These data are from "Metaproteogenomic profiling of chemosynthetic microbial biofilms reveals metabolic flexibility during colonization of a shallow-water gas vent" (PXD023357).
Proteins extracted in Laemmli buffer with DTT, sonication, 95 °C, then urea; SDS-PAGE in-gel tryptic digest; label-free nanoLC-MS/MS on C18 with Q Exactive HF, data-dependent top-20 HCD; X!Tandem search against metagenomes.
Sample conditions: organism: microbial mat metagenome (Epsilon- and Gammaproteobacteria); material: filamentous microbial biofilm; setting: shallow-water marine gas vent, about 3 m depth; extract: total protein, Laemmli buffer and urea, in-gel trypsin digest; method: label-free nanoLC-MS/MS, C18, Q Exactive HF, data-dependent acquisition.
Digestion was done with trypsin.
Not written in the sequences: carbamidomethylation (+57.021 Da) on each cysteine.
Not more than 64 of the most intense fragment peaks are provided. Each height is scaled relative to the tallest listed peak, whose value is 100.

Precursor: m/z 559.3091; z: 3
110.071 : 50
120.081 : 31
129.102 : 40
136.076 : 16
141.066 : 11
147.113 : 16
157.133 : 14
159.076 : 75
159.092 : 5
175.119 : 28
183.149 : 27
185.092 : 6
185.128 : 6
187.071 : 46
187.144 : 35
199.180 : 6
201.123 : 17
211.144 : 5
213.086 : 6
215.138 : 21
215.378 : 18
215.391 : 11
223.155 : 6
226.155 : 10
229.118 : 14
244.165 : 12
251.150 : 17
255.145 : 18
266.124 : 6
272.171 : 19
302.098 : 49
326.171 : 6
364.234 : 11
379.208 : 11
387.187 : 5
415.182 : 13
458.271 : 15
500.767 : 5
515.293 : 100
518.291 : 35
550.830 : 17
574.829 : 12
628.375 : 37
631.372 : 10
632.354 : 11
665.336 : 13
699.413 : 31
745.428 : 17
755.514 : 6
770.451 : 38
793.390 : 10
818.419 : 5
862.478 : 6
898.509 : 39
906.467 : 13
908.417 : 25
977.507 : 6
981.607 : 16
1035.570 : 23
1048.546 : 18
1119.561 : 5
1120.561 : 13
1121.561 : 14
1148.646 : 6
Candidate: N(deam)ADIILHQAALGSVPR
Conf.: probable
PTMs: deamidation on N1
Molecular formula: C73H122N22O23
Calculated monoisotopic mass: 1674.9053 Da
Mass error: +0.1 ppm
Intensity explained: 65%
Observed mass: 1674.905 Da
Residues the ladder does not order: N1-A2, S13-V14
Annotated peaks: 110.071 Imm-H, 157.133 int. AL-CO, 159.076 a2, 175.119 y1, 185.128 int. AL, 187.071 b2, 201.123 int. DI-CO, 223.155 int. LH-CO, 229.118 int. DI, 251.150 int. LH, 255.145 y2-NH3, 266.124 int. HQ, 272.171 y2, 302.098 b3, 364.234 int. ILH, 379.208 int. LHQ, 387.187 a4, 415.182 b4, 458.271 y4, 515.293 y5, 518.291 y10++, 574.829 y11++, 628.375 y6, 631.372 y12++, 699.413 y7, 745.428 y14++, 770.451 y8, 898.509 y9, 906.467 b8, 977.507 b9, 1035.570 y10, 1048.546 b10, 1148.646 y11